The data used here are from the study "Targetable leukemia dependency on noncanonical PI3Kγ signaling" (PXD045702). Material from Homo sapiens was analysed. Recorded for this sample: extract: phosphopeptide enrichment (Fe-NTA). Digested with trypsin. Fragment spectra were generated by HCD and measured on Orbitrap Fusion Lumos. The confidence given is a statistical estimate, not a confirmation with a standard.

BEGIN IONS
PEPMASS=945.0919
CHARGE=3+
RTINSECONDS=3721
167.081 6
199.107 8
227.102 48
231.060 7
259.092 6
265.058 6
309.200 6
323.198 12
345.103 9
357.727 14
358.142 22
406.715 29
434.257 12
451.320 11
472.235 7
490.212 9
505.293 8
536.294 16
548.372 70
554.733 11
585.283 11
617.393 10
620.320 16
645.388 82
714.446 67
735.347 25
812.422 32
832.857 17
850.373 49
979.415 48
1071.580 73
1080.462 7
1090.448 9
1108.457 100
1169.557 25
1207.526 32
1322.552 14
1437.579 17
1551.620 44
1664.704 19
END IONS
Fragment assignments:
451.320  y1 +K(+304.21)
548.372  y2 +P
812.422  y4 +PS(+79.97)
406.715  y4^2+
472.235  y5^2+ +M
1169.557  y7 +PE
585.283  y7^2+
434.257  b1 +(+304.21)-E
505.293  b2 +A
620.320  b3 +D
735.347  b4 +D
850.373  b5 +D
979.415  b6 +E
1108.457  b7 +E
1207.526  b8 +V
1322.552  b9 +D
1437.579  b10 +D
1551.620  b11 +N
1664.704  b12 +I
617.393  y3-98
309.200  y3-98^2+
714.446  y4-98
357.727  y4-98^2+
1071.580  y7-98
536.294  y7-98^2+
1090.448  b7-18
1080.462  a7
199.107  int(PE-28)
227.102  int(PE)
231.060  int(DD)
259.092  int(EE)
265.058  int(PS(+79.97))
345.103  int(DDN)
358.142  int(PEM)
Likeliest peptide: (+304.21)-EADDDEEVDDNIPEMPS(+79.97)PK(+304.21) (confident)
Modifications: a TMTpro tag on the N-terminus, phosphorylation on S17 and a TMTpro tag on K19; Calculated mass: 2832.2546 Da; Error: -0.2 ppm; Matched intensity: 86%; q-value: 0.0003; Protein: DNA (cytosine-5)-methyltransferase 1 (DNMT1, P26358); Residues: 698-716; Species: Homo sapiens; Order taken from the database: P13-E14, P16-S17